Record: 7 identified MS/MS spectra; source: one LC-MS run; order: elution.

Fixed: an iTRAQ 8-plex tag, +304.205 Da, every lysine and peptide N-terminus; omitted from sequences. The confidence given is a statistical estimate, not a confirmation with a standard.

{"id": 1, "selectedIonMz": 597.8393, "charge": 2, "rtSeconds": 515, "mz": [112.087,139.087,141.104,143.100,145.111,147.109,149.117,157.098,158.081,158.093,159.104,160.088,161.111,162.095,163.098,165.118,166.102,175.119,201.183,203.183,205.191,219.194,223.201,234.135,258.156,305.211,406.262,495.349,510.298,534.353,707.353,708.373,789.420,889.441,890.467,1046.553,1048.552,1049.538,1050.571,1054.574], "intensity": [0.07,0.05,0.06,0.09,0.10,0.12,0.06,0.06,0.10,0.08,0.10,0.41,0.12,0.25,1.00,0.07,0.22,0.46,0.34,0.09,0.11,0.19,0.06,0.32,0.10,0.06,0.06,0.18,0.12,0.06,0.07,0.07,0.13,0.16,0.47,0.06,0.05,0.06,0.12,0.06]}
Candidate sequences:
- TSNTVNVR [fairly high]
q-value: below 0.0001
Peaks accounted for: 112.087 imm(R-NH3) | 158.093 y1-NH3+ | 175.119 y1+ | 305.211 whole tag | 406.262 b1+ | 708.373 b4+ | 789.420 y7+

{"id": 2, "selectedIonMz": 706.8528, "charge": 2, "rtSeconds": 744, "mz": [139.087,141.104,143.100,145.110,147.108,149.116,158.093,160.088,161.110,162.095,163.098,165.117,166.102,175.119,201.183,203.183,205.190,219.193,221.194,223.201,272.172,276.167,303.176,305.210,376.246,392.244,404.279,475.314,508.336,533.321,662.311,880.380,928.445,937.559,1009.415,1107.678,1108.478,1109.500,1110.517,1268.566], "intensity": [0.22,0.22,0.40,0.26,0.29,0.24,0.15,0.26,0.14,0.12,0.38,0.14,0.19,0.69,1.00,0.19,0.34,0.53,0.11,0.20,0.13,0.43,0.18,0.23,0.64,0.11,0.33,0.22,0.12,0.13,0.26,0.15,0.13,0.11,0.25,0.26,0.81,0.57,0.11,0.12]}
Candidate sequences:
- SQEEVMETR [fairly high]
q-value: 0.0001
Peaks accounted for: 158.093 y1-NH3+ | 175.119 y1+ | 276.167 y2+ | 305.210 whole tag | 392.244 b1+

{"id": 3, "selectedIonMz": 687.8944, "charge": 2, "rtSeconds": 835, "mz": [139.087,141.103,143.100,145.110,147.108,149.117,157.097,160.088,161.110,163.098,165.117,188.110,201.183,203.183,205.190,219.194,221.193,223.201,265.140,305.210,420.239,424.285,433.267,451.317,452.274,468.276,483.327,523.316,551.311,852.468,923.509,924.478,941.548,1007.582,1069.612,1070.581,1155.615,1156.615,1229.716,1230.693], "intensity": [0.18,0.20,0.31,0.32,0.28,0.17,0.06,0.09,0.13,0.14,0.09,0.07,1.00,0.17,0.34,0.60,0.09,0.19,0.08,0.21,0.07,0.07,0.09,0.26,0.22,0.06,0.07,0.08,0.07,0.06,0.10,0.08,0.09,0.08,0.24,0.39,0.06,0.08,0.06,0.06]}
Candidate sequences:
- FAGGASEK [fairly high]
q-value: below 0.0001
Peaks accounted for: 305.210 whole tag | 424.285 a1+ | 451.317 y1+ | 452.274 b1+ | 523.316 b2+ | 852.468 y6+ | 923.509 y7+ | 924.478 b7+

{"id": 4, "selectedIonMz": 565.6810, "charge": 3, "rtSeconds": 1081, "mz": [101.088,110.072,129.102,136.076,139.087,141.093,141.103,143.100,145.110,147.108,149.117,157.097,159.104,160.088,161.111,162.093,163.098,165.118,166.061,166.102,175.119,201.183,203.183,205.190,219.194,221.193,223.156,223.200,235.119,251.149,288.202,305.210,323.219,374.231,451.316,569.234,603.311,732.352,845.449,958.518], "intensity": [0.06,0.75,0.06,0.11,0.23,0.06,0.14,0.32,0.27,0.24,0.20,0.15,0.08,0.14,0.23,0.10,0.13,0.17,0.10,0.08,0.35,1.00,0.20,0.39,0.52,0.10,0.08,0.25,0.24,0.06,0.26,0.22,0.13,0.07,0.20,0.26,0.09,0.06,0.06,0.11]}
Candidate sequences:
- KLLEGEEIR [fairly high]
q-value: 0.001
Peaks accounted for: 175.119 y1+ | 288.202 y2+ | 603.311 y5+ | 732.352 y6+ | 845.449 y7+ | 958.518 y8+

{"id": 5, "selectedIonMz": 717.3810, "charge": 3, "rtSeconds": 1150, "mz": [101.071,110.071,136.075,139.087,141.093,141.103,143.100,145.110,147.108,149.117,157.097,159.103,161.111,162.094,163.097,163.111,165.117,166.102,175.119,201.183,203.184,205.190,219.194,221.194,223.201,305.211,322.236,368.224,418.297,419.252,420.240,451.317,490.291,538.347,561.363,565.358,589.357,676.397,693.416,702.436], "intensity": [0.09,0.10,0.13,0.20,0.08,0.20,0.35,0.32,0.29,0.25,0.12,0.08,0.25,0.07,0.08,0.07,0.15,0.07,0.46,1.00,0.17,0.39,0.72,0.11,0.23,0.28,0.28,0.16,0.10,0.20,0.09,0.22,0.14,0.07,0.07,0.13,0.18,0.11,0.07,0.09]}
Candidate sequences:
- NAVIM(ox)ATDEYKDR [fairly high]
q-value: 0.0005
Peaks accounted for: 136.075 imm(Y) | 175.119 y1+ | 305.211 whole tag | 419.252 b1+ | 490.291 b2+ | 561.363 a3+ | 589.357 b3+ | 702.436 b4+

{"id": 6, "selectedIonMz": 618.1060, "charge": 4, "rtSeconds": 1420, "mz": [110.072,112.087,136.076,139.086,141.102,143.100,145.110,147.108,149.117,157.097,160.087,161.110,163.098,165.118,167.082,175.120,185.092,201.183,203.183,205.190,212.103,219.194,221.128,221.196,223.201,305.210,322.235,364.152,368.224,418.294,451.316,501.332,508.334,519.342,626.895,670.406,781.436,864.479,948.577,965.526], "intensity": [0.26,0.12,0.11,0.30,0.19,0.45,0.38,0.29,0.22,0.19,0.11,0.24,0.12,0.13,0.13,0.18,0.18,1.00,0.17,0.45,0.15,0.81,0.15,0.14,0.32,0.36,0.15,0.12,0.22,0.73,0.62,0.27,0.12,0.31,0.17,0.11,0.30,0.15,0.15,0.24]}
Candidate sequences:
- LTFDTTFSPNTGKK [fairly high]
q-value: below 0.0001
Peaks accounted for: 305.210 whole tag | 418.294 b1+ | 451.316 y1+ | 501.332 b2-H2O+ | 519.342 b2+ | 626.895 y6++ | 670.406 y7++ | 781.436 b4+ | 864.479 b5-H2O+ | 965.526 b6-H2O+

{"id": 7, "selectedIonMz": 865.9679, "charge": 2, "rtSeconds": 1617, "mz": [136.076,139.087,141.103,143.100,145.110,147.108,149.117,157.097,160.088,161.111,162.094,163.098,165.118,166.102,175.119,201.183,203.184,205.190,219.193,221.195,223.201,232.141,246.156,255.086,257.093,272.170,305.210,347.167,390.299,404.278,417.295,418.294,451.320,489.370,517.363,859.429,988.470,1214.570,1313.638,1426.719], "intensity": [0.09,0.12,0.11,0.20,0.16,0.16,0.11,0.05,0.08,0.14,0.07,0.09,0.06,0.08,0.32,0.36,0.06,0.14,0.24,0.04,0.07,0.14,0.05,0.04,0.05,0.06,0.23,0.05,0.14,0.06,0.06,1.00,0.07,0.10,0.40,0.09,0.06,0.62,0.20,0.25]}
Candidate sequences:
- LVPEEGSTYYLR [fairly high]
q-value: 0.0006
Peaks accounted for: 136.076 imm(Y) | 175.119 y1+ | 305.210 whole tag | 390.299 a1+ | 418.294 b1+ | 489.370 a2+ | 517.363 b2+ | 859.429 y7+ | 988.470 y8+ | 1214.570 y10+ | 1313.638 y11+

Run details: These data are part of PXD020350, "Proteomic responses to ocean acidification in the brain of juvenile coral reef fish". The biological material was derived from Acanthochromis polyacanthus. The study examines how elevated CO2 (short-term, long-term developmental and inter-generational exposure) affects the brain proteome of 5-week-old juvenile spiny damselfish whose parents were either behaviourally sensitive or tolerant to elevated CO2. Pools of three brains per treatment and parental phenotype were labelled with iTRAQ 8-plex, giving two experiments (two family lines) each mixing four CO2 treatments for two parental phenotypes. Sample conditions: material: whole brain; time: juvenile, 5 weeks old; extract: protein, tryptic peptides, SCX fractionated; mixed channels: control and elevated CO2 (short-term, long-term, inter-generational) for sensitive and tolerant parental phenotypes. Peptides were produced with trypsin as the protease. Instrument | Q Exactive HF.